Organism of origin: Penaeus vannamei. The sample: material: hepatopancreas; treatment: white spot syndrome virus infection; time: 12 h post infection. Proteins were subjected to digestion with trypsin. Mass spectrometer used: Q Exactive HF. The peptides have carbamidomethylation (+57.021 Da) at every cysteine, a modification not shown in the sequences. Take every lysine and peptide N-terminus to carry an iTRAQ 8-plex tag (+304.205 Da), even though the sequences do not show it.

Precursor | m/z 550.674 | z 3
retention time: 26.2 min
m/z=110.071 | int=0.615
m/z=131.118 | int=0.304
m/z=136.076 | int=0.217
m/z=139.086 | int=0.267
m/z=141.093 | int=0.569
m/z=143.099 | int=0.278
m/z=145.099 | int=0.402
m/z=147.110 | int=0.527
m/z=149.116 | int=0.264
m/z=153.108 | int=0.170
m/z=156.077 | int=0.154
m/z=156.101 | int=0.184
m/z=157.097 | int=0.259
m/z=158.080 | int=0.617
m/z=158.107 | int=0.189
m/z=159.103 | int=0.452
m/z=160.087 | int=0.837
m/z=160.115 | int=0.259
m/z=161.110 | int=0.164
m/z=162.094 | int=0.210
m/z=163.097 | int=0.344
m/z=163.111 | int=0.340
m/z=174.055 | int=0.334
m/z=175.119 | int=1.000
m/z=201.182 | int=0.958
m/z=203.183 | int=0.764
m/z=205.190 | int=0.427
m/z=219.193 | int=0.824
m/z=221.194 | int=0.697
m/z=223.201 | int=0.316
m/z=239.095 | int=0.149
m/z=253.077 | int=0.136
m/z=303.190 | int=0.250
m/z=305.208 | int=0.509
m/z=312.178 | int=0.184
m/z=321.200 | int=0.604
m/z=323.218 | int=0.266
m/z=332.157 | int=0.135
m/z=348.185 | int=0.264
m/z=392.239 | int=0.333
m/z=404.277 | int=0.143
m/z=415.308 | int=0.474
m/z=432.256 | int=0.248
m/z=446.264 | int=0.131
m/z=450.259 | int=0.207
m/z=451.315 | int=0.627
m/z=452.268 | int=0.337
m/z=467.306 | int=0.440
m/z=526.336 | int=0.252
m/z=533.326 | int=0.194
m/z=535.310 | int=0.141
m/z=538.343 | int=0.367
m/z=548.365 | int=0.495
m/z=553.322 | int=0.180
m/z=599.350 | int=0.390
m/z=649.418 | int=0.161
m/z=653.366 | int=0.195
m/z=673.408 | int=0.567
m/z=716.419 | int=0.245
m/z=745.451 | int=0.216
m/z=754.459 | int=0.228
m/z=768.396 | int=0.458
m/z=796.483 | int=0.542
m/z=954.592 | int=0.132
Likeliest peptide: SQVKPVLDR
Reliability: 30%
Observed mass: 1649.000 Da
Labelled peaks:
y1 175.119
y5 599.350
b1 392.239
b4++ 526.336